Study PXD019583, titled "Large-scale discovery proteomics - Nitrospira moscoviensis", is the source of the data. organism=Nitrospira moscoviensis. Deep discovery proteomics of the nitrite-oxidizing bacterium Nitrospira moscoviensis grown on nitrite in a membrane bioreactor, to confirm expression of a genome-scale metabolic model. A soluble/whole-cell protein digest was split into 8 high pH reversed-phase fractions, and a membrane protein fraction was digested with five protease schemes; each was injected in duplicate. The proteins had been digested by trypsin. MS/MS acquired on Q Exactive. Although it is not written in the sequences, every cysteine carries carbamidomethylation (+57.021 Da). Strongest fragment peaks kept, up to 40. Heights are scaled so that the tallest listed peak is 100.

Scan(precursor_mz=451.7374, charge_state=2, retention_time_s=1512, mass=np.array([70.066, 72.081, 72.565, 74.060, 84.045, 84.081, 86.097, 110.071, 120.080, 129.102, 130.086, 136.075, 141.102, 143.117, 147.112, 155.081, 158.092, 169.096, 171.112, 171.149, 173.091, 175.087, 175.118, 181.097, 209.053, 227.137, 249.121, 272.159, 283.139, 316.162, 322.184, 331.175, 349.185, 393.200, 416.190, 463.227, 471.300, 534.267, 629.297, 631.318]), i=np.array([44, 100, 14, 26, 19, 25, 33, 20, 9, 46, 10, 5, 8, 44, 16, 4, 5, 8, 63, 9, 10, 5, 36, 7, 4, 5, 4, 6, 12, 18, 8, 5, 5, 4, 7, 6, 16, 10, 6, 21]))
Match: VATPANW(ox)K
How sure: high
Competing matches: none
Molecular formula: C41H63N11O12 | Matched intensity: 70% | Bonds covered: 6 of 7 | Protein's organism: Nitrospira moscoviensis
Fragment annotation: 70.066 -> imm(P) | 72.081 -> imm(V) | 74.060 -> imm(T) | 84.081 -> imm(K-NH3) | 129.102 -> y1-H2O | 130.086 -> y1-NH3 | 141.102 -> internal-PA-CO | 143.117 -> a2 | 147.112 -> y1 | 155.081 -> internal-AT-H2O | 169.096 -> internal-PA | 171.112 -> b2 | 173.091 -> internal-AT | 272.159 -> b3 | 283.139 -> internal-PAN | 316.162 -> y5++ | 331.175 -> y2-H2O | 349.185 -> y2 | 393.200 -> y7-H2O++ | 463.227 -> y3 | 534.267 -> y4 | 631.318 -> y5